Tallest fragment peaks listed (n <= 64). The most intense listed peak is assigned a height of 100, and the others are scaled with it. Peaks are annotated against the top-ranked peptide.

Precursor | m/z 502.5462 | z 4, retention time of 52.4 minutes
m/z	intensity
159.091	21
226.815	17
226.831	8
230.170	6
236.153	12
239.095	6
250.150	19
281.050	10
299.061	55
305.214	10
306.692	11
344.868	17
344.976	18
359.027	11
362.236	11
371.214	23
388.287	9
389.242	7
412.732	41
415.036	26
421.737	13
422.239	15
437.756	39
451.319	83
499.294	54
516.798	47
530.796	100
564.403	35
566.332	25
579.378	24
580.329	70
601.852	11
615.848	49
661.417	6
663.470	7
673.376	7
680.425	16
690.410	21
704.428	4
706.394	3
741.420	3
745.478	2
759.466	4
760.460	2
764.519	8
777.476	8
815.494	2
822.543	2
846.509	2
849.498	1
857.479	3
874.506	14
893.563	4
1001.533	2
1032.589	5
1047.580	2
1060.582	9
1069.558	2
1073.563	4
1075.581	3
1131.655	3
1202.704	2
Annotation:
W immonium 159.091
cleaved tag 305.214
y4++ 389.242
b5++ 437.756
y1 451.319
b6++ 530.796
y2 579.378
b7++ 580.329
b8++ 615.848
y3 680.425
y4-H2O 759.466
y4 777.476
a5 846.509
b5-NH3 857.479
b5 874.506
a6 1032.589
b6 1060.582
Putative peptide: (tmtpro)-RVEGQWVAPTQK(tmtpro)
Probability: 99%
Chemical formula: C78[13C]14H149N21[15N]4O24 | Calculated monoisotopic mass: 2006.1558 Da | Mass error: -0.1 ppm | Intensity explained: 44% | Bonds covered: 7 of 11 | Species: Bdellovibrio bacteriovorus | Residues whose order the peaks leave open: R1-Q5
Probable second peptide in the scan: (tmtpro)-GHLETVIK(tmtpro) (3+), giving b2 499.294, y2 564.403, y3 663.470, b4 741.420, y4 764.519, y5 893.563

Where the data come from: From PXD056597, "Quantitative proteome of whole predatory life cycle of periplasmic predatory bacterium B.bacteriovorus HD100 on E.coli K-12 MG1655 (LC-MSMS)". The sample is from Bdellovibrio bacteriovorus HD100. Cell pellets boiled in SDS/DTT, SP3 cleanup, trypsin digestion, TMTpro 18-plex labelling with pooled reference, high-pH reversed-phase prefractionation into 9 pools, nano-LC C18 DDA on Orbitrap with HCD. Conditions of this sample: strain: HD100 and K-12 MG1655; material: cell pellet; genotype: wild type; medium: Ca/HEPES buffer. Peptides were produced with trypsin as the protease. Analysis was carried out on Orbitrap Fusion Lumos.